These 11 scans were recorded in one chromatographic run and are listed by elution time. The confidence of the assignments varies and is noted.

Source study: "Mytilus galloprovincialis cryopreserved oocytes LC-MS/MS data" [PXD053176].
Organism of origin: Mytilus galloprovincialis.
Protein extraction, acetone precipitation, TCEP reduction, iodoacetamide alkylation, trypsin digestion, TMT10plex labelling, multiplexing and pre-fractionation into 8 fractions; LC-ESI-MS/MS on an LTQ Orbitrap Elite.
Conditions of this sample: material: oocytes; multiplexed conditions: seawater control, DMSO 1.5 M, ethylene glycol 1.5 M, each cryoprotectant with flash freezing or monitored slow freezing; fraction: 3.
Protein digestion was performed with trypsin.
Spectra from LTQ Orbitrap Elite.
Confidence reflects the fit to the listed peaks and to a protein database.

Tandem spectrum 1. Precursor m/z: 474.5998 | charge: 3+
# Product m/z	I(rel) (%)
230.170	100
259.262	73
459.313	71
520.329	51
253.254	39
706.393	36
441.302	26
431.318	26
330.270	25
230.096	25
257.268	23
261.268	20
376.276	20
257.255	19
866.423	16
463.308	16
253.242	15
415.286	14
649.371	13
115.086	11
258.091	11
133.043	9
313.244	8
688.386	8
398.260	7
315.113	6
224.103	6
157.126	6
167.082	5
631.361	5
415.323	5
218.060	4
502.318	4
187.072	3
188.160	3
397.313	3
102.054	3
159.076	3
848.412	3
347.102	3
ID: K[+229.1629]TPC[+57.0215]GEGSK[+229.1629] - uncertain; or [+229.1629]-KTPC[+57.0215]GEGSK[+229.1629] - uncertain
Source protein: Small ribosomal subunit protein uS10 (MGAL_10B003180, A0A8B6BRL7) | Measured neutral mass: 1420.778 Da
Fragment annotation (best match): 376.28 = y1, 463.31 = y2, 520.33 = y3, 649.37 = y4, 706.39 = y5, 866.42 = y6, 459.31 = b2, 502.32 = y3-H2O, 631.36 = y4-H2O, 688.39 = y5-H2O, 848.41 = y6-H2O, 441.30 = b2-H2O, 330.27 = a1, 431.32 = a2, 159.08 = int(GE-CO), 187.07 = int(GE), 218.06 = int(C[+57.0215]G), 230.10 = int(PC[+57.0215]-CO), 258.09 = int(PC[+57.0215]), 315.11 = int(PC[+57.0215]G), 347.10 = int(C[+57.0215]GE), 102.05 = imm E, 133.04 = imm C(cam), 230.17 = intact tag

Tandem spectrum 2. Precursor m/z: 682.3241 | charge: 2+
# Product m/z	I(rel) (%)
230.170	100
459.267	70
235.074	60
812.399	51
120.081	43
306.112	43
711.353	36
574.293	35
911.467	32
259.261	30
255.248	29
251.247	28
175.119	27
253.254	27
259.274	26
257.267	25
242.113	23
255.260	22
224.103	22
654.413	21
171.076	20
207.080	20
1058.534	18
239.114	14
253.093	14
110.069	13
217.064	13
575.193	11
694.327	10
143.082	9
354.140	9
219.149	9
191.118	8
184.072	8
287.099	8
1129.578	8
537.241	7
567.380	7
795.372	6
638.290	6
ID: M[+15.9949]SAFVTHDGNLR - secure
Chemical formula: C57H90N18O19S | Theoretical neutral mass: 1362.6350 Da | Matched intensity: 59% | Bonds covered: 8 of 11 | Measured neutral mass: 1362.634 Da
Fragment annotation: 175.12 = y1, 459.27 = y4, 574.29 = y5, 711.35 = y6, 812.40 = y7, 911.47 = y8, 1058.53 = y9, 1129.58 = y10, 235.07 = b2, 306.11 = b3, 694.33 = y6-NH3, 795.37 = y7-NH3, 171.08 = b2-CH4SO, 217.06 = b2-H2O, 242.11 = b3-CH4SO, 207.08 = a2, 239.11 = int(TH), 253.09 = int(HD), 287.10 = int(DGN), 354.14 = int(THD), 110.07 = imm H, 120.08 = imm F

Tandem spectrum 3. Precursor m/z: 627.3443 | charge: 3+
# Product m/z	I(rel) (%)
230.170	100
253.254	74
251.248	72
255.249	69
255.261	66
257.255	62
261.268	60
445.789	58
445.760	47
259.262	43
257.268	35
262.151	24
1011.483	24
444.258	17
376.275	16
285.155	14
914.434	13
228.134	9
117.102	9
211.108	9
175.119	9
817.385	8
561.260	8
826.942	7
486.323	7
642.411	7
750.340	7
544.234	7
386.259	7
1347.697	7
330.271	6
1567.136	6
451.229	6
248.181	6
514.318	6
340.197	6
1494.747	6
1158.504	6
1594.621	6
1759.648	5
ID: VQGVQK[+229.1629]PPAGQPSDSR - probable
Chemical formula: C77[13C]4H135N24[15N]O26 | Theoretical neutral mass: 1879.0115 Da | Matched intensity: 24% | Bonds covered: 8 of 15 | Source protein: Uncharacterized protein (MGAL_10B060904, A0A8B6ECQ5) | Measured neutral mass: 1879.011 Da
Fragment annotation: 175.12 = y1, 262.15 = y2, 561.26 = y5, 817.39 = y8, 914.43 = y9, 1011.48 = y10, 826.94 = y14^2+, 228.13 = b2, 285.16 = b3, 544.23 = y5-NH3, 211.11 = b2-NH3, 230.17 = intact tag

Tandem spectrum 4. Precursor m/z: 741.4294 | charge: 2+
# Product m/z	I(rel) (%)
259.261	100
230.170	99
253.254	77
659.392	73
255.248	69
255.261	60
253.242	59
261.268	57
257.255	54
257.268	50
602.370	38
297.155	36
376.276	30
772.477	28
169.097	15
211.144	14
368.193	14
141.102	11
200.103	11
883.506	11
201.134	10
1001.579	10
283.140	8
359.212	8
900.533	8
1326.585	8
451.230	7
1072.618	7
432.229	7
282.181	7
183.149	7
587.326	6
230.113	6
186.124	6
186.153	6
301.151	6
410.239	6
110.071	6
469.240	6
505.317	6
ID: IPAQATQLGPEK[+229.1629] - secure
Chemical formula: C63[13C]4H113N16[15N]O20 | Theoretical neutral mass: 1480.8452 Da | Matched intensity: 39% | Bonds covered: 10 of 11 | Measured neutral mass: 1480.844 Da
Fragment annotation: 376.28 = y1, 505.32 = y2, 602.37 = y3, 659.39 = y4, 772.48 = y5, 900.53 = y6, 1001.58 = y7, 1072.62 = y8, 211.14 = b2, 282.18 = b3, 410.24 = b4, 883.51 = y6-NH3, 183.15 = a2, 283.14 = int(QAT-H2O), 297.16 = int(PAQ), 301.15 = int(QAT), 368.19 = int(PAQA), 469.24 = int(PAQAT), 230.17 = intact tag

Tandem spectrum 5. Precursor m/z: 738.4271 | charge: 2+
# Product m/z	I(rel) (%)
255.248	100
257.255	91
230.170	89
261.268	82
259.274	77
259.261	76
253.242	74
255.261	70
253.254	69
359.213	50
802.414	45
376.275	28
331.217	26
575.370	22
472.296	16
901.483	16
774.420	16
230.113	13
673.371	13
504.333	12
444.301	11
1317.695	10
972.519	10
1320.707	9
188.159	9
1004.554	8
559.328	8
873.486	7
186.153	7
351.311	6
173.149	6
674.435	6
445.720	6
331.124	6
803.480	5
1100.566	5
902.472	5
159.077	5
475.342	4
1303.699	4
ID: [+229.1629]-EISNEVAQK[+229.1629] - secure
Chemical formula: C58[13C]8H112N14[15N]2O21 | Theoretical neutral mass: 1474.8397 Da | Matched intensity: 35% | Bonds covered: 8 of 8 | Source protein: Vitellogenin (MGAL_10B083961, A0A8B6F3S5) | Measured neutral mass: 1474.840 Da | Peptide ends: one end was not made by the enzyme
Fragment annotation: 376.28 = y1, 504.33 = y2, 575.37 = y3, 674.44 = y4, 803.48 = y5, 1004.55 = y7, 359.21 = b1, 472.30 = b2, 559.33 = b3, 673.37 = b4, 802.41 = b5, 901.48 = b6, 972.52 = b7, 331.22 = a1, 444.30 = a2, 774.42 = a5, 873.49 = a6, 331.12 = int(SNE), 230.17 = intact tag

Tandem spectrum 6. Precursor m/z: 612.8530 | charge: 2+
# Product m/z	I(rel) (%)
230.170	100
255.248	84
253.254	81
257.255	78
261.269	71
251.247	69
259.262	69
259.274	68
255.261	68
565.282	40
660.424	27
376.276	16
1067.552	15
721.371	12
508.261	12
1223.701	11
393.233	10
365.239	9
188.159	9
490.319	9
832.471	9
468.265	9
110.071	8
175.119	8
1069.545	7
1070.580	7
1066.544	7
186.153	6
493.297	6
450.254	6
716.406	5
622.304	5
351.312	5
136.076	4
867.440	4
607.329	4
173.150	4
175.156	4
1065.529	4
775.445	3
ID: [+229.1629]-YGN[+0.9840]GINK[+229.1629] - probable
Chemical formula: C49[13C]8H91N11[15N]2O16 | Theoretical neutral mass: 1223.6916 Da | Matched intensity: 25% | Bonds covered: 6 of 6 | Measured neutral mass: 1223.691 Da
Fragment annotation: 376.28 = y1, 490.32 = y2, 660.42 = y4, 775.45 = y5, 832.47 = y6, 393.23 = b1, 450.25 = b2, 565.28 = b3, 622.30 = b4, 365.24 = a1, 136.08 = imm Y, 230.17 = intact tag

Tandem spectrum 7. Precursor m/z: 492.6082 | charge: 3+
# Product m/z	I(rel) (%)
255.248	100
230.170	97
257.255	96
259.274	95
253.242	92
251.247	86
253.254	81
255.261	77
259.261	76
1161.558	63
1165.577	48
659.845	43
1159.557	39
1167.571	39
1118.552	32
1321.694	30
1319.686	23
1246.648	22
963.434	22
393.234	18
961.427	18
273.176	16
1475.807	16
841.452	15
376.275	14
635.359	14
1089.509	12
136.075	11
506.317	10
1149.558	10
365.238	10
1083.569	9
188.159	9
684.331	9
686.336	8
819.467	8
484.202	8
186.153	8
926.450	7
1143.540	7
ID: [+229.1629]-YLESVQEK[+229.1629] with a sodium ion in place of a proton (+21.982 Da) (unlocalised) - outside chance
Measured neutral mass: 1474.803 Da
Fragment annotation: 376.28 = y1, 841.45 = y5, 393.23 = b1, 506.32 = b2, 635.36 = b3, 365.24 = a1, 1475.81 = precursor, 136.08 = imm Y, 230.17 = intact tag

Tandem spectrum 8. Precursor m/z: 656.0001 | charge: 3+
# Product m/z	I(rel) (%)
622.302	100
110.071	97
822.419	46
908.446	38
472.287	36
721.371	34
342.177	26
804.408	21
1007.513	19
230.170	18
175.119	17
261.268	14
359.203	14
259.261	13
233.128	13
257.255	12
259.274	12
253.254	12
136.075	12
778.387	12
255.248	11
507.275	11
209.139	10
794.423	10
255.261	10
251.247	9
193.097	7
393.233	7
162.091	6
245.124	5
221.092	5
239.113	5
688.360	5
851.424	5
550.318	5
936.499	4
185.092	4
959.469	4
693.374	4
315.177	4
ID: [+229.1629]-YNDVTHVGYTDLPSR - favoured
Measured neutral mass: 1964.978 Da
Fragment annotation: 175.12 = y1, 359.20 = y3, 472.29 = y4, 688.36 = y6, 851.42 = y7, 908.45 = y8, 1007.51 = y9, 393.23 = b1, 507.28 = b2, 622.30 = b3, 721.37 = b4, 822.42 = b5, 959.47 = b6, 245.12 = y2-NH3, 342.18 = y3-NH3, 693.37 = a4, 794.42 = a5, 185.09 = int(PS), 193.10 = int(GY-CO), 221.09 = int(GY), 239.11 = int(TH), 110.07 = imm H, 136.08 = imm Y, 230.17 = intact tag

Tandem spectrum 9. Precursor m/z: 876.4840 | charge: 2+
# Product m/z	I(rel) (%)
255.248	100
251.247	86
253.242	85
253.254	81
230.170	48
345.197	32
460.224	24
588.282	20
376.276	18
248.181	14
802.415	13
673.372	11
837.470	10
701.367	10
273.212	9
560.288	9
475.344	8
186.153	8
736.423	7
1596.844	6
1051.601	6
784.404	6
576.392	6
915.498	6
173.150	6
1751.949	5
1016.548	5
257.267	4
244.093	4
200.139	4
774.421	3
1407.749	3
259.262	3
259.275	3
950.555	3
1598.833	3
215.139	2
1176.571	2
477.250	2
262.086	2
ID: [+229.1629]-N[+0.9840]DQITLTC[+57.0215]TVK[+229.1629] - secure
Chemical formula: C69[13C]8H132N16[15N]2O25S | Theoretical neutral mass: 1750.9541 Da | Matched intensity: 37% | Bonds covered: 10 of 10 | Source protein: Ig-like domain-containing protein (MGAL_10B075943, A0A8B6EV46) | Measured neutral mass: 1750.953 Da
Fragment annotation: 376.28 = y1, 475.34 = y2, 576.39 = y3, 736.42 = y4, 837.47 = y5, 950.56 = y6, 1051.60 = y7, 345.20 = b1, 460.22 = b2, 588.28 = b3, 701.37 = b4, 802.42 = b5, 915.50 = b6, 1016.55 = b7, 1176.57 = b8, 784.40 = b5-H2O, 560.29 = a3, 673.37 = a4, 774.42 = a5, 230.17 = intact tag

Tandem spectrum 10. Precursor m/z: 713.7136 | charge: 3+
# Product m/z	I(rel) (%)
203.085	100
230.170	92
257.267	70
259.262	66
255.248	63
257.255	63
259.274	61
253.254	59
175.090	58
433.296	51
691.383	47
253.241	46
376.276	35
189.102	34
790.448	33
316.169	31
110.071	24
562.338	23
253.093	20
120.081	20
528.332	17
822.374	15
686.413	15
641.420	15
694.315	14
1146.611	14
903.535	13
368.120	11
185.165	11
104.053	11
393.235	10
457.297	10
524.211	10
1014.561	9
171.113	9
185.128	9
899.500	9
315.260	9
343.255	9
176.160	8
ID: MALVGLGVDHDQLVEEGK[+229.1629] - secure
Chemical formula: C90[13C]4H156N23[15N]O30S | Theoretical neutral mass: 2138.1244 Da | Matched intensity: 45% | Bonds covered: 9 of 17 | Measured neutral mass: 2138.119 Da
Fragment annotation: 376.28 = y1, 433.30 = y2, 562.34 = y3, 691.38 = y4, 790.45 = y5, 903.54 = y6, 1146.61 = y8, 203.09 = b2, 316.17 = b3, 1014.56 = y7-NH3, 175.09 = a2, 368.12 = int(DHD), 104.05 = imm M, 110.07 = imm H, 230.17 = intact tag

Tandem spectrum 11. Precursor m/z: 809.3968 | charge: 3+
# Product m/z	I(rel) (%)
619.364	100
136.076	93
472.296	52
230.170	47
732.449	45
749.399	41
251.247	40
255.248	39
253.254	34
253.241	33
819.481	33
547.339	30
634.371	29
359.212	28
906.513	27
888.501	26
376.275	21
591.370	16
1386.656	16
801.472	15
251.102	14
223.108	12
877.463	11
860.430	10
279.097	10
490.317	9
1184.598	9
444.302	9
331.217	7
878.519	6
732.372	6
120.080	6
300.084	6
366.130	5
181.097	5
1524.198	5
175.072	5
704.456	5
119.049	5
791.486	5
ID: [+229.1629]-ELFISSYDSDYQN[+0.9840]SGNK[+229.1629] - secure
Chemical formula: C101[13C]8H162N22[15N]2O38 | Theoretical neutral mass: 2425.1691 Da | Matched intensity: 82% | Bonds covered: 14 of 16 | Source protein: Hemicentin (MGAL_10B080493, A0A8B6D6P0) | Measured neutral mass: 2425.169 Da
Fragment annotation: 376.28 = y1, 490.32 = y2, 547.34 = y3, 634.37 = y4, 749.40 = y5, 877.46 = y6, 359.21 = b1, 472.30 = b2, 619.36 = b3, 732.45 = b4, 819.48 = b5, 906.51 = b6, 1184.60 = b8, 1386.66 = b10, 732.37 = y5-NH3, 860.43 = y6-NH3, 801.47 = b5-H2O, 888.50 = b6-H2O, 331.22 = a1, 444.30 = a2, 591.37 = a3, 704.46 = a4, 791.49 = a5, 878.52 = a6, 175.07 = int(SS), 223.11 = int(SY-CO), 251.10 = int(SY), 279.10 = int(YD), 366.13 = int(SYD), 120.08 = imm F, 136.08 = imm Y, 230.17 = intact tag